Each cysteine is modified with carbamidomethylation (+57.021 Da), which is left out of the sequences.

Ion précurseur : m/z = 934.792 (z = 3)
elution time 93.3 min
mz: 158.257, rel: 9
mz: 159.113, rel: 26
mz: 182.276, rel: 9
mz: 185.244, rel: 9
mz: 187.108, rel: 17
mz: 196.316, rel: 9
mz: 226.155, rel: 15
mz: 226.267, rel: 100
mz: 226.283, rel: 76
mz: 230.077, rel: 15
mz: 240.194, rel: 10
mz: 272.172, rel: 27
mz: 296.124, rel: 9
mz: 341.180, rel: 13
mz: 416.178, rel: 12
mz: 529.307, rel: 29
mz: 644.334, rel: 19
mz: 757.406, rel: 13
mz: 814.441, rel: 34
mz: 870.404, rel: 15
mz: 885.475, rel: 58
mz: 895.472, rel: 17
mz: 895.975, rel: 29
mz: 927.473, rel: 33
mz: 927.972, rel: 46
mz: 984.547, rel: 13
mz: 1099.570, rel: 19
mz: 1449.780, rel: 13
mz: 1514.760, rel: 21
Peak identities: 272.172 -> y2, 529.307 -> y5, 644.334 -> y6, 814.441 -> y8, 885.475 -> y9, 984.547 -> y10, 1099.570 -> y11, 927.473 -> y18++, 187.108 -> b2, 416.178 -> b4, 895.472 -> y18-CH4SO++, 159.113 -> a2, 226.155 -> int PK, 230.077 -> int ND, 341.180 -> int DPK, 895.975 -> y18-CH4SO++ iso1, 927.972 -> y18++ iso1
Top hit: SVNDFSIADPKDPGM[+15.9949]LDVAGLDSAVPR
Posterior probability: 70%
Other possibilities: SVNDFSIADPKDP[+15.9949]GMLDVAGLDSAVPR, 20%
Localization is not certain.
Observed mass: 2801.354 Da

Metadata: Species listed for the study: Synechocystis sp. PCC 6803 and Chlamydomonas reinhardtii. The study identifies interaction partners of the chloroplast protein VIA1 and the thylakoid remodelling factor VIPP1, using FLAG and anti-VIPP1 co-immunoprecipitation with mass spectrometry in Chlamydomonas reinhardtii under standard and high light, in wild type and via1 backgrounds, with bead-only or untagged controls. A FLAG IP of a tagged VIA1 ortholog in Synechocystis sp. PCC 6803 tests conservation. The sample: extract: co-immunoprecipitation eluate, in-gel trypsin digest. The digestion used trypsin. The spectra were recorded with HCD fragmentation.